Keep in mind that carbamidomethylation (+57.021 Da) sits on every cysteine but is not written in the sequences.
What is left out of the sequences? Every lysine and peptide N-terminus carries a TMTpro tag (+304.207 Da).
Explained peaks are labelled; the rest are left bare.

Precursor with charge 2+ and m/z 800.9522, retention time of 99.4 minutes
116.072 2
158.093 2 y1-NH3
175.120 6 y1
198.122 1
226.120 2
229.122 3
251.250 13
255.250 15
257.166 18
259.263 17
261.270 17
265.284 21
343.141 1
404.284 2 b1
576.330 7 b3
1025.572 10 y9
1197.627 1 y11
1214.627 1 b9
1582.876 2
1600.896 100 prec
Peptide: VGDPQELNGIVR
Match probability: 90%
Mods: only the fixed ones | Chemical formula: C63[13C]7H118N18[15N]2O22 | Calculated mass: 1599.8905 Da | Bonds covered: 4 of 11 | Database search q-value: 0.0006 | Stretches of unproven order: G2-D3, P4-G9, I10-V11

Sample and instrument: Material from Cricetulus griseus was analysed. Sample conditions: run type: fraction series; strain: CHO-K1 GS; material: cells; extract: tryptic peptides, high pH reversed-phase fraction; fraction: fraction 2. The digesting enzyme was trypsin. Note that the instrument was timsTOF Pro.